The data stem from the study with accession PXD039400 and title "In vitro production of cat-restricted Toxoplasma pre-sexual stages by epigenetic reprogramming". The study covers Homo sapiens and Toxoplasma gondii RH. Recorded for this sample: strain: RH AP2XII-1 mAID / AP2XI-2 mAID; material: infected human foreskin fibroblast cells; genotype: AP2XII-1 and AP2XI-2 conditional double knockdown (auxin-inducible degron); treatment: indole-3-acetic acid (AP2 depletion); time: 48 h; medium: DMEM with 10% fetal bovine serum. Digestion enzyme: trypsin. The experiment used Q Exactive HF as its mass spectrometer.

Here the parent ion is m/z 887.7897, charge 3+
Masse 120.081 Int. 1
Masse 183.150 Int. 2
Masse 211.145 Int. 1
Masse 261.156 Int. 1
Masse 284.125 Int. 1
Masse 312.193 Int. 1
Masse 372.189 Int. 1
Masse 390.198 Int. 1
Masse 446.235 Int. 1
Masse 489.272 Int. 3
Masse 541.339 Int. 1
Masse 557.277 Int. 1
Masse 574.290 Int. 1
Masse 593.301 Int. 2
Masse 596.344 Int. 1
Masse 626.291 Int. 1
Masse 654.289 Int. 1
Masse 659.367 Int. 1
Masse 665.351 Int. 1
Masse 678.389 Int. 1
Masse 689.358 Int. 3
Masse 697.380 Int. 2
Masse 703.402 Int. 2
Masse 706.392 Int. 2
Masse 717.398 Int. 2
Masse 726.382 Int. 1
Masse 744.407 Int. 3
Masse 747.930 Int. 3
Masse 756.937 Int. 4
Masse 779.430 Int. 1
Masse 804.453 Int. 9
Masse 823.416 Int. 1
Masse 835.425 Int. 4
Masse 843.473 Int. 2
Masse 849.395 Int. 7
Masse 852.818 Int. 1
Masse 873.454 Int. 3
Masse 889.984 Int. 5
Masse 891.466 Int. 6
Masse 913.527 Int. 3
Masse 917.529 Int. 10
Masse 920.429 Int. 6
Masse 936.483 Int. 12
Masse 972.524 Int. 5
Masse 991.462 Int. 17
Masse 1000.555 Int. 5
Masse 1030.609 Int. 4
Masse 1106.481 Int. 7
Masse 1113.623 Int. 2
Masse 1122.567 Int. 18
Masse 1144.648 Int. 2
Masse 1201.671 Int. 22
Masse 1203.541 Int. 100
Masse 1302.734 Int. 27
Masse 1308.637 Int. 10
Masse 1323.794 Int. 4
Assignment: QGAFIGLGFVLQQVPDAAC(+57.02)SEAGAVR
Certainty: 90%
Mods: carbamidomethylation on C19
Calculated monoisotopic mass: 2660.3381 Da
Error: +3.5 ppm
Intensity explained: 47%
Cleavages seen: 9 of 25
Measured neutral mass: 2660.347 Da
Ions assigned:
120.081  immonium F
284.125  internal PDA
557.277  b6-NH3
574.290  b6
689.358  y7
726.382  b8-H2O
744.407  b8
849.395  y8
873.454  b9-H2O
891.466  b9
920.429  y9
972.524  b10-H2O
991.462  y10
1106.481  y11
1203.541  y12
Probably co-isolated: FDPLTGNLLTTLVENK (2+, m/z 887.99): y2 261.156, y3 390.198, y6 703.402, y8 917.529, y9 1030.609, y11 1201.671, y12 1302.734